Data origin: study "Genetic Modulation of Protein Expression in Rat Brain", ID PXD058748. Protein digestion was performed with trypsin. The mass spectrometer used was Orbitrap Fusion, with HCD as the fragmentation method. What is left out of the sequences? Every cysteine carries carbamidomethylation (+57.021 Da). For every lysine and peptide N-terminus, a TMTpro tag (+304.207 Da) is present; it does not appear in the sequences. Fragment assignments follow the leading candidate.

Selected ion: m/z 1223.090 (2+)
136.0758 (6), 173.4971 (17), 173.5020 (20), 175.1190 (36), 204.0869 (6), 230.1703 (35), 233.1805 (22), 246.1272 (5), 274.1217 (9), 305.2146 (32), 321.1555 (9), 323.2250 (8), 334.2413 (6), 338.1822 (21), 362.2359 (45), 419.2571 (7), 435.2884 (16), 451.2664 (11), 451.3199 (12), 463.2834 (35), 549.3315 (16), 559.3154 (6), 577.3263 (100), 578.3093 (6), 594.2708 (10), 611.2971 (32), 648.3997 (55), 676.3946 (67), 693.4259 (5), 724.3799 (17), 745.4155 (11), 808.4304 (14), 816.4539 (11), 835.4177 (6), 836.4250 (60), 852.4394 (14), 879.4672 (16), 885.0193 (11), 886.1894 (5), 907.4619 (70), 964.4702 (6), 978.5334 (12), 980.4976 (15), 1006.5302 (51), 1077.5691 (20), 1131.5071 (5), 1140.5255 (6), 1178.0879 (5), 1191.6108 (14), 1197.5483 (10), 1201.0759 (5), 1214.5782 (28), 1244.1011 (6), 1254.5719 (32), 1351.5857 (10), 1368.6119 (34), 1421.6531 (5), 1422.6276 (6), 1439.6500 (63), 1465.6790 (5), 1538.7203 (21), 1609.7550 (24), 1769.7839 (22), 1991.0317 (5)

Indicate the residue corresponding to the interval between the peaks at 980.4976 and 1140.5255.
The residue matching the gap of 160.0279 is cysteine (C) with carbamidomethylation, residue mass 160.0306.

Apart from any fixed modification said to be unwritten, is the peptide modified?
No reportable modification.

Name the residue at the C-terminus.
Arginine, R.

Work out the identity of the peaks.
136.0758: Imm-Y, 175.1190: y1, 246.1272: internal LC-CO, 274.1217: internal LC, 305.2146: whole tag, 321.1555: y2-NH3, 334.2413: a1, 338.1822: y2, 362.2359: b1, 435.2884: a2, 451.2664: y3, 463.2834: b2, 549.3315: a3, 559.3154: b3-H2O, 577.3263: b3, 594.2708: y4-NH3, 611.2971: y4, 648.3997: a4, 676.3946: b4, 724.3799: y5, 808.4304: a5, 835.4177: y6-NH3, 836.4250: b5, 852.4394: y6, 879.4672: a6, 907.4619: b6, 978.5334: a7, 980.4976: y7, 1006.5302: b7, 1077.5691: b8, 1140.5255: y8, 1191.6108: b9, 1197.5483: y9, 1214.5782: precursor-NH3++, 1254.5719: y10, 1351.5857: y11-NH3, 1368.6119: y11, 1422.6276: y12-NH3, 1439.6500: y12, 1465.6790: b12, 1538.7203: y13, 1609.7550: y14, 1769.7839: y15

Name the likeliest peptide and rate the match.
GTNVCAVANGGCQQLCLYR, probability 99%

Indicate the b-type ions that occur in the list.
b1, b2, b3, b4, b5, b6, b7, b8, b9 and b12.

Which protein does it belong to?
Prolow-density lipoprotein receptor-related protein 1 (Lrp1, G3V928), residues 2156 to 2174.

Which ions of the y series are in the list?
y1, y2, y3, y4, y5, y6, y7, y8, y9, y10, y11, y12, y13, y14 and y15.